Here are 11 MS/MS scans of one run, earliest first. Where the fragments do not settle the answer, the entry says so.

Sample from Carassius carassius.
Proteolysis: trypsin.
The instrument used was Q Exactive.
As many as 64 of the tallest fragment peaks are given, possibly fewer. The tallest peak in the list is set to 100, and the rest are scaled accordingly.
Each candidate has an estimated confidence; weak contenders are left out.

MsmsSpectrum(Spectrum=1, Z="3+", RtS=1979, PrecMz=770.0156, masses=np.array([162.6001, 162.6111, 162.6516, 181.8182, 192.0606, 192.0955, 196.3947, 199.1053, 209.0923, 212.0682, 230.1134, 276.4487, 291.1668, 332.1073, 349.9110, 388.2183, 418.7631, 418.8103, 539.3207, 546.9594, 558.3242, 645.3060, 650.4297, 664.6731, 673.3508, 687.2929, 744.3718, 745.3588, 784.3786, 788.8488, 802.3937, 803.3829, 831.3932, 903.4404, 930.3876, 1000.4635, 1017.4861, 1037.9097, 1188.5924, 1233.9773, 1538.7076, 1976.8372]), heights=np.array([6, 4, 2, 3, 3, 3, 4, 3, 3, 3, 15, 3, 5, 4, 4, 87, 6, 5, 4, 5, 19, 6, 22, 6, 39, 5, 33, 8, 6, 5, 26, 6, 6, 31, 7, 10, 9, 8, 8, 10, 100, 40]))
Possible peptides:
  NKEC(+57.02)LVSSSGNDNTEN(+0.98)GLPGSK - highly likely
Modifications: carbamidomethylation on C4 and deamidation on N16
Chemical formula: C91H150N28O40S
Protein match: Sodium channel, voltage-gated, type IV, beta a (scn4ba, A0A6P6QZ10)
Residues: 202-223
Order not shown by the fragments: N1-L5, S8-D12, G17-L18, G20-K22
Assigned peaks: 291.1668 is y3, 388.2183 is y4, 558.3242 is y6, 673.3508 is y7, 802.3937 is y8, 903.4404 is y9, 1017.4861 is y10, 645.3060 is b5, 744.3718 is b6, 831.3932 is b7, 784.3786 is y8-H2O, 1000.4635 is y10-NH3, 687.2929 is y14-NH3^2+

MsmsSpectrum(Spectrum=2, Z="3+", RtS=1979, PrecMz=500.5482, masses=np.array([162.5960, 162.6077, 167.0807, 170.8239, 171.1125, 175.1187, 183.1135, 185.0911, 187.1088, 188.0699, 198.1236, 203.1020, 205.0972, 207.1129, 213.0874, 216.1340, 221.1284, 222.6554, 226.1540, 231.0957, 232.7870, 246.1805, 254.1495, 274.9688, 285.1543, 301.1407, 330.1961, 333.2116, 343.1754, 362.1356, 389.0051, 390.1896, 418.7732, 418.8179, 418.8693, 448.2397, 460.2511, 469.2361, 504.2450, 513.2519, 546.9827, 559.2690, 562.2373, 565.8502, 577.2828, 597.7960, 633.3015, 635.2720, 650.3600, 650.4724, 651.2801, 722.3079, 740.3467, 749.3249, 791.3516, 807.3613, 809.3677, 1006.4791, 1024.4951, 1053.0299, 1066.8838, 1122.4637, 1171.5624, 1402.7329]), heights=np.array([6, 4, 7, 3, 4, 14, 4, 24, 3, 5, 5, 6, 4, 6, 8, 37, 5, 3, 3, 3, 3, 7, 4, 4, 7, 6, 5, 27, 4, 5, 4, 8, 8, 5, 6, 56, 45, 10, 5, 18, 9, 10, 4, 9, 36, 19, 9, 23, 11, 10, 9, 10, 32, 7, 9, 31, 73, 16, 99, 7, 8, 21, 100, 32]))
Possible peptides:
  ETFSKS(+79.97)YEDSVK - almost certain
Modifications: phosphorylation on S6
Chemical formula: C62H95N14O27P
Cleavage: one end was not made by the enzyme
Order not shown by the fragments: E1-T2, S4-S6, V11-K12
Assigned peaks: 246.1805 is y2, 333.2116 is y3, 448.2397 is y4, 577.2828 is y5, 740.3467 is y6, 1122.4637 is y9, 635.2720 is y10^2+, 231.0957 is b2, 559.2690 is y5-H2O, 809.3677 is y7-H3PO4, 469.2361 is y8-H3PO4^2+, 1024.4951 is y9-H3PO4, 1171.5624 is y10-H3PO4, 213.0874 is b2-H2O, 203.1020 is a2, 187.1088 is SV internal, 198.1236 is SK-H2O internal, 216.1340 is SK internal

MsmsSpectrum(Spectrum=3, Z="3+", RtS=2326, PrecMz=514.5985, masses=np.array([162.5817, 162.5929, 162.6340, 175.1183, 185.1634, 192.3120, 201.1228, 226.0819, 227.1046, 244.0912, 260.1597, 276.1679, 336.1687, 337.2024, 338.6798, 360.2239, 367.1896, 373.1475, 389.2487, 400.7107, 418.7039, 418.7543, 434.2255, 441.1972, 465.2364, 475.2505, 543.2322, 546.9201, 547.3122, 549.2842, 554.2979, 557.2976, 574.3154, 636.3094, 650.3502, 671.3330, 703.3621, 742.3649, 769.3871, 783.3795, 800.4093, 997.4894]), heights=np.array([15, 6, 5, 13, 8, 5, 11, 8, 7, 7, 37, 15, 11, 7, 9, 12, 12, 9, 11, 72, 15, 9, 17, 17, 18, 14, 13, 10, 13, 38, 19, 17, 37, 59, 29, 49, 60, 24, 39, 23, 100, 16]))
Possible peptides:
  N(+0.98)LKAENAPEVDVNK - more likely than not
  NLKAEN(+0.98)APEVDVNK - less likely
The fragments leave the site open.
Protein match: Glycine--tRNA ligase (LOC113066293, A0A6P6MDB1)
Residues: 91-104
Assigned peaks (best match): 360.2239 is y3, 475.2505 is y4, 574.3154 is y5, 703.3621 is y6, 800.4093 is y7, 400.7107 is y7^2+, 557.2976 is b5, 671.3330 is b6, 336.1687 is b6^2+, 742.3649 is b7, 783.3795 is y7-NH3, 201.1228 is a2, 226.0819 is EN-H2O internal, 244.0912 is EN internal, 441.1972 is PEVD internal

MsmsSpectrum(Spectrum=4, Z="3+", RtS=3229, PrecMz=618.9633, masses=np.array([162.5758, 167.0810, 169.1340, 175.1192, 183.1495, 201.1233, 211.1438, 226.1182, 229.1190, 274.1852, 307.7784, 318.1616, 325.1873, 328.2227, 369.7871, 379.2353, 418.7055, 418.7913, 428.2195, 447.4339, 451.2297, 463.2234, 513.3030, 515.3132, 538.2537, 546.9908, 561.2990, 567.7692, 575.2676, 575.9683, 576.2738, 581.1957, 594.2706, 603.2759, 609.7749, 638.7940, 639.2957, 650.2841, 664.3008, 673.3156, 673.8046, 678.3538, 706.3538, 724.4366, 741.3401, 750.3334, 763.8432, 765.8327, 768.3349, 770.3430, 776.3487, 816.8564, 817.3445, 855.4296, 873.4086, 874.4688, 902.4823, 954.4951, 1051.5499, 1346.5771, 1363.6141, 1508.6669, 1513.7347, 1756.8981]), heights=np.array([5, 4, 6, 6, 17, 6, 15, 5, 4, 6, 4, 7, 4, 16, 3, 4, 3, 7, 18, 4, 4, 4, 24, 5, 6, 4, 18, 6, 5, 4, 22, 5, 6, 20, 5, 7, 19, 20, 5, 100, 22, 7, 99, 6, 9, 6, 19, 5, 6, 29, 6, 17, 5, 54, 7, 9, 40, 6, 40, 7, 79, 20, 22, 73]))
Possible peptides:
  PPQQSPAPVLS(+79.97)PGSQER - almost certain
Modifications: phosphorylation on S11
Chemical formula: C76H124N23O29P
Cleavage: one end was not made by the enzyme
Order not shown by the fragments: P1-Q4, P6-A7, P8-V9, L10-P12, G13-E16
Assigned peaks: 175.1192 is y1, 576.2738 is y5, 575.2676 is y10^2+, 451.2297 is b4, 538.2537 is b5, 706.3538 is b7, 902.4823 is b9, 855.4296 is y8-H3PO4, 428.2195 is y8-H3PO4^2+, 954.4951 is y9-H3PO4, 1051.5499 is y10-H3PO4, 678.3538 is a7

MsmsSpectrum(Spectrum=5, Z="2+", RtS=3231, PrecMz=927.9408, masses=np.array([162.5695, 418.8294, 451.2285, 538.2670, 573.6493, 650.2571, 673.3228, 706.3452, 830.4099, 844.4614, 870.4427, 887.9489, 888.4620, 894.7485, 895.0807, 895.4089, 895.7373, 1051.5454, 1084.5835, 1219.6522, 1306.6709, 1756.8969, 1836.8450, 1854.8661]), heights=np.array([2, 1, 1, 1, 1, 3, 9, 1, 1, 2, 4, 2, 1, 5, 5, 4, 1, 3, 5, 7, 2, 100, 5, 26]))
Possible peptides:
  PPQQSPAPVLS(+79.97)PGSQER - highly likely
Modifications: phosphorylation on S11
Chemical formula: C76H124N23O29P
Cleavage: one end was not made by the enzyme
Order not shown by the fragments: P1-Q4, P6-A7, P8-S11, P12-R17
Assigned peaks: 673.3228 is y6, 451.2285 is b4, 538.2670 is b5, 706.3452 is b7, 1051.5454 is y10-H3PO4, 1219.6522 is y12-H3PO4, 1306.6709 is y13-H3PO4, 830.4099 is y16-H3PO4^2+, 1084.5835 is b11-H3PO4, 1854.8661 is parent

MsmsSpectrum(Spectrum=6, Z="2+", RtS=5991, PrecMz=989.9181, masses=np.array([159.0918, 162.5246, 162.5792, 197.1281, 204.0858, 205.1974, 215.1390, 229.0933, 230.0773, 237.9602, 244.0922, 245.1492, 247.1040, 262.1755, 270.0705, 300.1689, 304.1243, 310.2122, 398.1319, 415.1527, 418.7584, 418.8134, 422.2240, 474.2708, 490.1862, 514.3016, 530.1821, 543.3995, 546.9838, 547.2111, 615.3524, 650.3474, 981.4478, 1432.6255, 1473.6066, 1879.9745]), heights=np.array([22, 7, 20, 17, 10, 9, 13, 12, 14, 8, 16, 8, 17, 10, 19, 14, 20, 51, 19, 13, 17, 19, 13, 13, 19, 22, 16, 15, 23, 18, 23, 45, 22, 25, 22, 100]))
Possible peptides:
  LTLWTSDQQDDEGGEGNN - highly likely
Modifications: none
Chemical formula: C80H119N23O36
Cleavage: one end was not made by the enzyme
Order not shown by the fragments: L1-T2, L3-W4, S6-E12, G14-E15
Assigned peaks: 247.1040 is y2, 304.1243 is y3, 490.1862 is y5, 547.2111 is y6, 215.1390 is b2, 514.3016 is b4, 615.3524 is b5, 1432.6255 is b12, 229.0933 is y2-H2O, 230.0773 is y2-NH3, 415.1527 is y4-H2O, 530.1821 is y6-NH3, 197.1281 is b2-H2O, 310.2122 is b3-H2O, 244.0922 is EGG internal, 159.0918 is immonium W

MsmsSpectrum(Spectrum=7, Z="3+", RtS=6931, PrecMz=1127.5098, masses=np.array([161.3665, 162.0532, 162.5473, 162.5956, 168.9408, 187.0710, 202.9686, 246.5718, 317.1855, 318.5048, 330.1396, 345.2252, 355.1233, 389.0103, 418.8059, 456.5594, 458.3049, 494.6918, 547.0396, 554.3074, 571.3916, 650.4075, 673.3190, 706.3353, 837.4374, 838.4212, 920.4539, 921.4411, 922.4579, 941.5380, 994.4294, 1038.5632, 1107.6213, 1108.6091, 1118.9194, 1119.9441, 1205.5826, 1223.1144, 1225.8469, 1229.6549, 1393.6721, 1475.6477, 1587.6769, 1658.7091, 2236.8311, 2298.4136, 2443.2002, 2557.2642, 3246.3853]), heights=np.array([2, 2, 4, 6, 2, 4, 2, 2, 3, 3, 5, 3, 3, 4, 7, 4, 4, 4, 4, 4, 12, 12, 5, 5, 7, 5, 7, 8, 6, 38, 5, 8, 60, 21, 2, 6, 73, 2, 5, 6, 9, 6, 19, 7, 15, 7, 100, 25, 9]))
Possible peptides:
  EGGELN(+0.98)GGGERGDSSAIAGSNASTPS(+79.97)PSADLLGLR - highly likely
Modifications: deamidation on N6 and phosphorylation on S26
Chemical formula: C133H219N42O59P
Protein match: AP-2 complex subunit alpha (LOC113045745, A0A6P6JQL5)
Residues: 636-670
Order not shown by the fragments: E1-G2, G3-I17, G19-A22, S23-T24, P25-S26, P27-D30, G33-R35
Assigned peaks: 345.2252 is y3, 458.3049 is y4, 571.3916 is y5, 941.5380 is y9, 1205.5826 is y11, 1393.6721 is y13, 187.0710 is b2, 1587.6769 is b17, 1658.7091 is b18, 994.4294 is b22^2+, 1107.6213 is y11-H3PO4, 554.3074 is y11-H3PO4^2+, 355.1233 is b4-H2O, 330.1396 is AGSN internal

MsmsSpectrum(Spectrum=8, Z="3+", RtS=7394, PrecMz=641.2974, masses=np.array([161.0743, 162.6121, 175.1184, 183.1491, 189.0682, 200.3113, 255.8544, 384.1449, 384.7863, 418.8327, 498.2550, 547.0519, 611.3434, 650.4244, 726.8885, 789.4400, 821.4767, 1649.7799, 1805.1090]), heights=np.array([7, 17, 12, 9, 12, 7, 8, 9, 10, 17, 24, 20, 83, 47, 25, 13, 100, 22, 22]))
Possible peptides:
  GMGGS(+79.97)PVSFSNPILWHR - highly likely
Modifications: phosphorylation on S5
Chemical formula: C83H125N24O25PS
Cleavage: one end was not made by the enzyme
Order not shown by the fragments: G1-M2, G3-S5, P6-N11, P12-I13, W15-H16
Assigned peaks: 175.1184 is y1, 498.2550 is y3, 611.3434 is y4, 821.4767 is y6, 726.8885 is y12^2+, 189.0682 is b2, 1649.7799 is b16-H3PO4, 161.0743 is a2

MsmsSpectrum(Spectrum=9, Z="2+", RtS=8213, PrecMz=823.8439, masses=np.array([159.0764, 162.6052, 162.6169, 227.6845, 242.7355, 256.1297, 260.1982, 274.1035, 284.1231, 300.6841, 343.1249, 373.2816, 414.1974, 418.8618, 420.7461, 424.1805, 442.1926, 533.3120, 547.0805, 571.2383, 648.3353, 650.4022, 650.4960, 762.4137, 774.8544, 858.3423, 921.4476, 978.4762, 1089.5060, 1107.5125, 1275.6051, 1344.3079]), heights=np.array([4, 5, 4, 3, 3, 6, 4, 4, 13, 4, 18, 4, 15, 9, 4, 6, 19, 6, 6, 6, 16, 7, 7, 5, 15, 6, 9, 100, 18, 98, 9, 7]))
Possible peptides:
  SADS(+79.97)VEGC(+57.02)LDC(+57.02)LLK - almost certain
Modifications: phosphorylation on S4, carbamidomethylation on C8 and carbamidomethylation on C11
Chemical formula: C63H108N17O28PS2
Cleavage: one end was not made by the enzyme
Order not shown by the fragments: S1-A2, S4-V5, C8-L9, L13-K14
Assigned peaks: 260.1982 is y2, 373.2816 is y3, 533.3120 is y4, 648.3353 is y5, 921.4476 is y7, 978.4762 is y8, 1107.5125 is y9, 159.0764 is b2, 274.1035 is b3, 1089.5060 is y9-H2O, 1275.6051 is y11-H3PO4, 343.1249 is b4-H3PO4, 442.1926 is b5-H3PO4, 571.2383 is b6-H3PO4, 774.8544 is parent-H3PO4^2+

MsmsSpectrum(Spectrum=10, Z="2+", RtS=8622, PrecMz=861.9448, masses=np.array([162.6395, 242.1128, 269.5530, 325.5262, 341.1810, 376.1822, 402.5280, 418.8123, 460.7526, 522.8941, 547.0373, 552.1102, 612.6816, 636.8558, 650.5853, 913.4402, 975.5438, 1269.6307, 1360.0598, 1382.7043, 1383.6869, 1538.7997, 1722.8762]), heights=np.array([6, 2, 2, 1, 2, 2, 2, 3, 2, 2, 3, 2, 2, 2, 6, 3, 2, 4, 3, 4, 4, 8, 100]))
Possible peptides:
  SPGVLFLQ(+0.98)FGDETRR - about even
  SPGVLFLQFGDETR(+0.98)R - less likely
The fragments leave the site open.
Assigned peaks (best match): 1269.6307 is y10, 1382.7043 is y11, 1538.7997 is y13, 242.1128 is b3, 341.1810 is b4, 1722.8762 is parent

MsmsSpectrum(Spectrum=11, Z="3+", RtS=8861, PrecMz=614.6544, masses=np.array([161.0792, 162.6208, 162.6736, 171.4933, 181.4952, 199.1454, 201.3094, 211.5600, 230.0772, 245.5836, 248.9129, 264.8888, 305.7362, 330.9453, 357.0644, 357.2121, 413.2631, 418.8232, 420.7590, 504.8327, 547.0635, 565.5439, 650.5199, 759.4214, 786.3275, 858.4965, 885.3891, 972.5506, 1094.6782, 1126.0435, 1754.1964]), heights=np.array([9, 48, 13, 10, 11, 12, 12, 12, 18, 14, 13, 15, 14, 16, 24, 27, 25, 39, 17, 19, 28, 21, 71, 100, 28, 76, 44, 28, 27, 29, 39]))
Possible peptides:
  N(+0.98)NINAEEVVVGDLVEVK - about even
  NN(+0.98)INAEEVVVGDLVEVK - about even
The fragments leave the site open.
Protein match: Sodium/potassium-transporting ATPase subunit alpha (LOC113044615, A0A6P6JLB6)
Residues: 181-197
Assigned peaks (best match): 759.4214 is y7, 858.4965 is y8, 230.0772 is b2, 786.3275 is b7, 885.3891 is b8, 357.2121 is y3-H2O